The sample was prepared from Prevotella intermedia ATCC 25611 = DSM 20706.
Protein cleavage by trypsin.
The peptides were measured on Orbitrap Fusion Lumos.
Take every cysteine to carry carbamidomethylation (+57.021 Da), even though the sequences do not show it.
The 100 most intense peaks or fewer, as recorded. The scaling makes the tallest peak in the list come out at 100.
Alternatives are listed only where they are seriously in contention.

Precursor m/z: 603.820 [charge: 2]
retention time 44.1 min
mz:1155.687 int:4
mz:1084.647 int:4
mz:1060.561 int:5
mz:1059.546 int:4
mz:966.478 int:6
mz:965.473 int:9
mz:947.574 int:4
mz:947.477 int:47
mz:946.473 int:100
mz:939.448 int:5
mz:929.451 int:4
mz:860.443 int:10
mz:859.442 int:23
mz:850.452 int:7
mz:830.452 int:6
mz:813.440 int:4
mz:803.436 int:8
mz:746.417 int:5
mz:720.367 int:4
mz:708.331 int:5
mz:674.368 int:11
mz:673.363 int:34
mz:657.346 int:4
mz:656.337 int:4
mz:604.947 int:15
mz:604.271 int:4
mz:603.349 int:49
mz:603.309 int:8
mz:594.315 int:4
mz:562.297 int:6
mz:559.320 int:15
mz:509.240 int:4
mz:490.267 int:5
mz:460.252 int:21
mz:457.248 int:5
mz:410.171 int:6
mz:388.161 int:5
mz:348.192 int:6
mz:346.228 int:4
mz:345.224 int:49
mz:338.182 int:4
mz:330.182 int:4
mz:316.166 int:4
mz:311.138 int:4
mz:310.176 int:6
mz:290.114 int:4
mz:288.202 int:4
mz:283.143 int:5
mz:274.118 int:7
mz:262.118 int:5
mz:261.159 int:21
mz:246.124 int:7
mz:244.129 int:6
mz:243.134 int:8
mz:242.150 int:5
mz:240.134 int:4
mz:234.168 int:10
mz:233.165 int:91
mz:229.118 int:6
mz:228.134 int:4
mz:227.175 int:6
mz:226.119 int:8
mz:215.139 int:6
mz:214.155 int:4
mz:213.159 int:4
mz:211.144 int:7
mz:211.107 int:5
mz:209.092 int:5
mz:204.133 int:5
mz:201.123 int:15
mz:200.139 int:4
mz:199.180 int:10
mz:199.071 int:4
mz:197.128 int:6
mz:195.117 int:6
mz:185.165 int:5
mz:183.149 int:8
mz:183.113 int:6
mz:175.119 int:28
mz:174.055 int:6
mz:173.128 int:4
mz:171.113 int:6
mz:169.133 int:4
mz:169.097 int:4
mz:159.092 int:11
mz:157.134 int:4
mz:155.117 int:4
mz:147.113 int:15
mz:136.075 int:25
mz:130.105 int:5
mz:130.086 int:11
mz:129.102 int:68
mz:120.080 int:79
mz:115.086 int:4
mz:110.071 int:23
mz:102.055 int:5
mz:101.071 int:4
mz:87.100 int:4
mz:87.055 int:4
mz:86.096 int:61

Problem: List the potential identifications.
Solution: FISWNVN(+0.98)GLR, 0.90

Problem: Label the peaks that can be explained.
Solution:
- y8, 946.473
- a2, 233.165
- immonium F, 120.080
- immonium L/I, 86.096
- y3, 345.224
- y8 iso1, 947.477
- y6, 673.363
- y1, 175.119
- y7, 859.442
- b2, 261.159
- y4, 460.252
- y5, 559.320
- int IS, 201.123
- immonium W, 159.092
- y6 iso1, 674.368
- a2 iso1, 234.168
- y7 iso1, 860.443
- int SW, 274.118
- int SW-CO, 246.124
- b3, 348.192
- int GL, 171.113
- int IS-H2O, 183.113
- int SWN, 388.161
- y3 iso1, 346.228
- y8-NH3, 929.451
- y6-NH3, 656.337
- y2, 288.202
- immonium L/I iso1, 87.100
- int IS-CO, 173.128
- b3-H2O, 330.182
- immonium N, 87.055